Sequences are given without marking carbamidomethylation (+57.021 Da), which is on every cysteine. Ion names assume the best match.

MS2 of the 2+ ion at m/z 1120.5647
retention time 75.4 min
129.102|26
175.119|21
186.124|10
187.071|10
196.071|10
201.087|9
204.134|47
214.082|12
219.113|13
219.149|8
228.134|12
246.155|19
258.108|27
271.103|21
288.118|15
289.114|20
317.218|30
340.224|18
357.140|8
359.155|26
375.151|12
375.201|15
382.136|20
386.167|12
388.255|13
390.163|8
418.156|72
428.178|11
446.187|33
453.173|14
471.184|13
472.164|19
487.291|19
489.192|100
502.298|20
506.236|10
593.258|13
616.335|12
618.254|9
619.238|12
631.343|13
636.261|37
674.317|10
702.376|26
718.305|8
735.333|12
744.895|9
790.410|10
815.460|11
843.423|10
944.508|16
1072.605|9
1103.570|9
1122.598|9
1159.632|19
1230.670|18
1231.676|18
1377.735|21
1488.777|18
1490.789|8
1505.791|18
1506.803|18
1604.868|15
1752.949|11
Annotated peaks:
y(2) +GK 204.134
y(3) +L 317.218
y(4) +A 388.255
y(5) +N 502.298
y(6) +E 631.343
y(7) +A 702.376
y(8) +I 815.460
y(9) +E 944.508
y(10) +K 1072.605
y(11) +S 1159.632
y(12) +A 1230.670
y(13) +F 1377.735
y(14) +Q 1505.791
y(15) +V 1604.868
b(3) +[+43.0058]-STG 289.114
b(4) +E 418.156
b(5) +A 489.192
b(6) +F 636.261
b(7) +V 735.333
y(1)-H2O 129.102
y(2)-H2O 186.124
y(14)-NH3 1488.777
y(14)-NH3²⁺ 744.895
b(2)-H2O 214.082
b(3)-H2O 271.103
b(5)-H2O 471.184
b(6)-H2O 618.254
a(4) 390.163
int(GE) 187.071
int(EA) 201.087
int(AF) 219.113
int(VQ) 228.134
int(GEA) 258.108
int(TGE) 288.118
int(TGEA) 359.155
int(FVQ) 375.201
int(AENA) 386.167
y(12) 13C 1231.676
y(14) 13C 1506.803
Possible identities:
- [+43.0058]-STGEAFVQFASKEIAENALGK | 99%
Mods: carbamylation on the N-terminus | Elemental formula: C98H154N26O34 | Intensity explained: 71% | Cleavages seen: 17 of 20 | Taxon: Homo sapiens | Neutral mass: 2239.115 Da | Residues whose order the peaks leave open: S1-G3, G20-K21

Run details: Taxon: Homo sapiens. Recorded for this sample: clinical group: histologically normal; time: fetal; material: ovary; extract: basic reversed-phase peptide fractionation; method: basic reversed-phase fractionation, LTQ Orbitrap Elite; fraction: 17. Digested with trypsin. Fragmentation method: HCD.